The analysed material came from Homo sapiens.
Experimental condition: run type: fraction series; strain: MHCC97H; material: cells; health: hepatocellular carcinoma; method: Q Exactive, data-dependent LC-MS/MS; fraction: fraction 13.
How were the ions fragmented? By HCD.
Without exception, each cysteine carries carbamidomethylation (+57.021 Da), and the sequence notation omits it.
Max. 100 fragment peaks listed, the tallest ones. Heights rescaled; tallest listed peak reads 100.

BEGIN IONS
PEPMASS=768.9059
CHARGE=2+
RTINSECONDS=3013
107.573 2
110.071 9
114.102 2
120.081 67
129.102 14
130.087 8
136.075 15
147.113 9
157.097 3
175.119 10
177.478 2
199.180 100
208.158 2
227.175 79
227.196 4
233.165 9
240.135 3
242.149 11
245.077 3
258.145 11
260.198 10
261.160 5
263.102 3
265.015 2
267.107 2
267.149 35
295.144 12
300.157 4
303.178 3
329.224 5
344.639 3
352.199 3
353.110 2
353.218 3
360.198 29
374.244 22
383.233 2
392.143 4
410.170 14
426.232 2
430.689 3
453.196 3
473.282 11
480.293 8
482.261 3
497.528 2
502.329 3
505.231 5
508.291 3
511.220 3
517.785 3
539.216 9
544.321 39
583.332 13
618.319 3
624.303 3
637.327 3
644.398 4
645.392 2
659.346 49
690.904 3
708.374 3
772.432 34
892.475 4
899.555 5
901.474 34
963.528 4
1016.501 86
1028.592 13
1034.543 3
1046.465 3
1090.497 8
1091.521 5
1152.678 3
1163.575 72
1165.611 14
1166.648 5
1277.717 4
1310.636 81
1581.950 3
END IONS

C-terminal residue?
Residue: arginine (R).

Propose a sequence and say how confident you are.
LIFFDEIDAIGGAR
Certainty: near certain

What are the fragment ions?
199.180: a2
1016.501: y10
1310.636: y12
227.175: b2
1163.575: y11
120.081: immonium F
659.346: y7
544.321: y6
267.149: int(FF-CO)
901.474: y9
772.432: y8
360.198: y4
374.244: b3
410.170: int(FFD)
295.144: int(FF)
473.282: y5
242.149: int(AIG)
175.119: y1
539.216: int(FFDE)
233.165: int(IF-CO)
505.231: int(FDEI)
261.160: int(IF)
392.143: int(FDE)
300.157: int(IDA)
303.178: y3
263.102: int(FD)
245.077: int(DE)

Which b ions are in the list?
b2 and b3.

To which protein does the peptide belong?
26S proteasome regulatory subunit 7 (PSMC2, P35998), residues 271 to 284.

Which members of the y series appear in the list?
y1, y3, y4, y5, y6, y7, y8, y9, y10, y11 and y12.

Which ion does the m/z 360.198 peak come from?
m/z 360.198 is y4: the last 4 residues (GGAR), charge 1+.